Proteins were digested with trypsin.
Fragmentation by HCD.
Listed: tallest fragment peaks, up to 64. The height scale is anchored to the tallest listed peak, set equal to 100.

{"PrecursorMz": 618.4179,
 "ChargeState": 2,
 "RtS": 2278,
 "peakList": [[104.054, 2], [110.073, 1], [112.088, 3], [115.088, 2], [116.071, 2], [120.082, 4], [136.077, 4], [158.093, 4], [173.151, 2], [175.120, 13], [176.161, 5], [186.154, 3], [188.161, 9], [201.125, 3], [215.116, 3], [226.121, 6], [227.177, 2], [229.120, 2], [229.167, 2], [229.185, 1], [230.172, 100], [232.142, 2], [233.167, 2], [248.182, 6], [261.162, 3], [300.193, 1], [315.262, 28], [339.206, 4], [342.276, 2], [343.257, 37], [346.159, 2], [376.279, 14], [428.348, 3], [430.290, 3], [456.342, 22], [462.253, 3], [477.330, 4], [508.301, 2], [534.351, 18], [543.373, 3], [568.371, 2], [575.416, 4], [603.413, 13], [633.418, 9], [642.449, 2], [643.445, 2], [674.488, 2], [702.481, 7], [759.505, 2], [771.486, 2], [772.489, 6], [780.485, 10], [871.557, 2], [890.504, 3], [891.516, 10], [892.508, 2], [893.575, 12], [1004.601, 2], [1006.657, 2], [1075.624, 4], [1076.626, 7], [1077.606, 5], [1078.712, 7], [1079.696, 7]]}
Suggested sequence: (tmt)-ILFVGTK(tmt), 0.99
Formula: C54[13C]8H104N10[15N]2O13
Calculated monoisotopic mass: 1234.8055 Da
Precursor mass error: +12.7 ppm
Matched intensity: 65%
Bond coverage: 6 of 6
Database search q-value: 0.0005
Neutral mass: 1234.821 Da
Order taken from the database: none
Interpreted peaks:
  230.172 intact tag
  343.257 b1
  315.262 a1
  456.342 b2
  534.351 y3
  376.279 y1
  603.413 b3
  893.575 y6
  780.485 y5
  633.418 y4
  702.481 b4
  477.330 y2
  120.082 F immonium
  575.416 a3
  261.162 internal LF
  428.348 a2
  233.167 internal LF-CO
  759.505 b5
  674.488 a4